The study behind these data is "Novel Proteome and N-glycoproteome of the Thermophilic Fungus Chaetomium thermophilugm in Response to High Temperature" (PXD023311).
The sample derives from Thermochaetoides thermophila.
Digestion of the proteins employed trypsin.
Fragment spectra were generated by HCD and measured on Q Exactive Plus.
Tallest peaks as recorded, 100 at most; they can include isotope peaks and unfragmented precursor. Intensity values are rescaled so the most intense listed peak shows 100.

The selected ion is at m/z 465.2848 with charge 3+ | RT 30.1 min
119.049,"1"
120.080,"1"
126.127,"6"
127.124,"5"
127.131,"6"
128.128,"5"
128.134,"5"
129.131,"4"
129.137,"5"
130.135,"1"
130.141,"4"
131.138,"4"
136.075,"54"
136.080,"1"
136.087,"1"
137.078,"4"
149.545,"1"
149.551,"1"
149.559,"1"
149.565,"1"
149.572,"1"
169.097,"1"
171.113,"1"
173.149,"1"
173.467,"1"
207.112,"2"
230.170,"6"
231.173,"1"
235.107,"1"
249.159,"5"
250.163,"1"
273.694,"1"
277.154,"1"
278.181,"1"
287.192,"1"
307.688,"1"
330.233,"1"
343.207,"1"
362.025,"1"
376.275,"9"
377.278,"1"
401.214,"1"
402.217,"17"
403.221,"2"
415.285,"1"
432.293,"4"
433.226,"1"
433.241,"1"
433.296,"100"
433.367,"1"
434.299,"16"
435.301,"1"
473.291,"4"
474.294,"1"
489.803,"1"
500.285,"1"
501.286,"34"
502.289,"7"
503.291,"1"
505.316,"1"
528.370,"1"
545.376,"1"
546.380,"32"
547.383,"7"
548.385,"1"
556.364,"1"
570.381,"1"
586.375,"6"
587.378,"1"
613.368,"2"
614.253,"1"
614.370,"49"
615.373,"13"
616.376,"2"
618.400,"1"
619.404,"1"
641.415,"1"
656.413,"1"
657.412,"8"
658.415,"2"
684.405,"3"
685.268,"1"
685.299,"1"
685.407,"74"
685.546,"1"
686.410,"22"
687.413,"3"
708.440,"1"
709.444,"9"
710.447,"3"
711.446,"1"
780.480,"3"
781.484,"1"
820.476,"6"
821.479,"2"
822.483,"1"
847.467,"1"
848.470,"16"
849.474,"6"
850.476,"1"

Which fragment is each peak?
376.275  y1 +K[TMT6plex]
433.296  y2 +G
546.380  y3 +L
273.694  y3^2
709.444  y4 +Y
780.480  y5 +A
287.192  b1 +[TMT6plex]-G
402.217  b2 +D
501.286  b3 +V
614.370  b4 +L
685.407  b5 +A
848.470  b6 +Y
415.285  y2-H2O
528.370  y3-H2O
473.291  a3
586.375  a4
657.412  a5
820.476  a6
171.113  int LG
207.112  int AY-CO
235.107  int AY
249.159  int YL-CO
277.154  int YL
136.075  immonium Y
230.170  intact tag
126.127  tag reporter
127.124  tag reporter
127.131  tag reporter
128.128  tag reporter
128.134  tag reporter
129.131  tag reporter
129.137  tag reporter
130.135  tag reporter
130.141  tag reporter
131.138  tag reporter
137.078  immonium Y M+1
231.173  intact tag M+1
250.163  int YL-CO M+1
377.278  y1 M+1
403.221  b2 M+1
434.299  y2 M+1
435.301  y2 M+2
474.294  a3 M+1
502.289  b3 M+1
503.291  b3 M+2
547.383  y3 M+1
548.385  y3 M+2
587.378  a4 M+1
615.373  b4 M+1
616.376  b4 M+2
658.415  a5 M+1
686.410  b5 M+1
687.413  b5 M+2
710.447  y4 M+1
711.446  y4 M+2
781.484  y5 M+1
821.479  a6 M+1
822.483  a6 M+2
849.474  b6 M+1
850.476  b6 M+2

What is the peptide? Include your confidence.
  [TMT6plex]-GDVLAYLGK[TMT6plex] (prob. 99%)

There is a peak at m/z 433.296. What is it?
mz=433.296; ion=y2; description=the last 2 residues (GK), charge 1+

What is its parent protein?
Pyruvate dehydrogenase complex protein X component, mitochondrial (CTHT_0025050, G0S5Q0, Chaetomium thermophilum), residues 209 to 217.

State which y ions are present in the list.
y1, y2, y3, y4 and y5.

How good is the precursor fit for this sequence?
m/z (calc) = 465.2867; error = -4.1 ppm.